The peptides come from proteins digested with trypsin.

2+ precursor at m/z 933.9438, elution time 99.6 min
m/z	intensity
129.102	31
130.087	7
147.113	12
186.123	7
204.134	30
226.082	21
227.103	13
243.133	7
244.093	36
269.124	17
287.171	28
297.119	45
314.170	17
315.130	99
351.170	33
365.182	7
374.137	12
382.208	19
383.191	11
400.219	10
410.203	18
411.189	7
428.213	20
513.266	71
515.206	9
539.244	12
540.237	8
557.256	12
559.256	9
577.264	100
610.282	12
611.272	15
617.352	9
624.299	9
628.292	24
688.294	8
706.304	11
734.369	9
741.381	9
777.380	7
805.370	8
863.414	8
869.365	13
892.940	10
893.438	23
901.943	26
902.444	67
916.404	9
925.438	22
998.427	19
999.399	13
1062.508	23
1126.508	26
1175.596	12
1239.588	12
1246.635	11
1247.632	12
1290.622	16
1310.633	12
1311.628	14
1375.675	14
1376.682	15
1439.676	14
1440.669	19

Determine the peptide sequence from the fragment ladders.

Precursor (2+) at m/z 933.9438: neutral mass 1865.873 Da.

y series, reading in from the C-terminus, initial value water plus a proton (19.018):
y1 147.113: +128.095 = K
y2 204.134: +57.021 = G
y3 351.170: +147.036 = M(+15.99)
y5 577.264: +226.094 = a gap consistent with E + P
y6 706.304: +129.040 = E
y7 869.365: +163.061 = Y
y9 1126.508: +257.143 = a gap consistent with E + K, or R + T
y10 1239.588: +113.080 = L/I
y11 1310.633: +71.045 = A
y12 1439.676: +129.043 = E
Mass difference, last y ion to MH+: 427.20 = a gap, not read here

b series, reading in from the N-terminus, initial value a proton (1.007):
b2 244.093: +243.086 = a gap consistent with D + Q, or E + N, or G + W
b3 315.130: +71.037 = A
b4 428.213: +113.083 = L/I
b5 557.256: +129.043 = E
b6 628.292: +71.036 = A
b7 741.381: +113.089 = L/I
b ion 1290.622: +549.241 = a gap, not read here

Together the steps give [243.086 Da]ALEAL[257.143 Da]YE[226.094 Da]M(ox)GK, with each open stretch written as its mass. Read L as L or I.

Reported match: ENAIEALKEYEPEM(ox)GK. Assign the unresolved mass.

243.086: EN, 243.086 by calculation
257.143: KE, 257.138 by calculation
226.094: PE, 226.095 by calculation
Whole peptide: calculated 1865.872 Da, measured 1865.873.

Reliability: 98%
Ions assigned: 129.102 y1-H2O | 130.087 y1-NH3 | 147.113 y1 | 186.123 y2-H2O | 204.134 y2 | 226.082 b2-H2O | 227.103 EP internal | 243.133 IE internal | 244.093 b2 | 287.171 y3-CH4SO | 297.119 b3-H2O | 314.170 AIE internal | 315.130 b3 | 351.170 y3 | 374.137 PEM(ox) internal | 400.219 a4 | 410.203 b4-H2O | 411.189 b4-NH3 | 428.213 b4 | 513.266 y5-CH4SO | 539.244 b5-H2O | 557.256 b5 | 559.256 y5-H2O | 577.264 y5 | 610.282 b6-H2O | 611.272 b6-NH3 | 628.292 b6 | 688.294 y6-H2O | 706.304 y6 | 741.381 b7 | 805.370 y7-CH4SO | 869.365 y7 | 901.943 parent-CH4SO²⁺ | 1062.508 y9-CH4SO | 1126.508 y9 | 1175.596 y10-CH4SO | 1239.588 y10 | 1246.635 y11-CH4SO | 1247.632 y11-CH4SO isotope | 1290.622 b11 | 1310.633 y11 | 1311.628 y11 isotope | 1375.675 y12-CH4SO | 1376.682 y12-CH4SO isotope | 1439.676 y12 | 1440.669 y12 isotope